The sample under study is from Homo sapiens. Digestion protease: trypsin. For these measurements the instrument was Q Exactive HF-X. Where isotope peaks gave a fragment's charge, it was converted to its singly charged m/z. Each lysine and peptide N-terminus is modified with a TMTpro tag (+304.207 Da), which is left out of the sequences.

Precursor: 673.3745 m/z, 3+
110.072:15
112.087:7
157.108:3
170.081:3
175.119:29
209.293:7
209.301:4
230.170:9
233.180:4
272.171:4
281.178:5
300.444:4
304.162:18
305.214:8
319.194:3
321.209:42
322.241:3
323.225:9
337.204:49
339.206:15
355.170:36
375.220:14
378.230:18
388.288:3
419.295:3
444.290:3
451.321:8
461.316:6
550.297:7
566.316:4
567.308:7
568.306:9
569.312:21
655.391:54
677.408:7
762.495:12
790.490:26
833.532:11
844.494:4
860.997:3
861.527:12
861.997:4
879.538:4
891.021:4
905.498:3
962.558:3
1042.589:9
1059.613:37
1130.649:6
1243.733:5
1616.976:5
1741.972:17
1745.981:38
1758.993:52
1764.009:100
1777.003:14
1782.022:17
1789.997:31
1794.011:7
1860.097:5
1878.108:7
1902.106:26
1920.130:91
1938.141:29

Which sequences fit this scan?
RFS[Phospho]LAPPKEER, probability 99%

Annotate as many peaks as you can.
y6 1059.613; y1 175.119; b4-98 790.490; y2 304.162; b3-98^2+ 339.206; b5-98 861.527; y6-17 1042.589; b7-18^2+ 568.306; whole tag 305.214; R-17 immonium 112.087; b3-98 677.408; b1 461.316; y7 1130.649; y8 1243.733; b9-98 1616.976; y5 962.558; y1-18 157.108

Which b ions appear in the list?
b1.

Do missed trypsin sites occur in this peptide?
2; cleavage was missed after R1 and K8.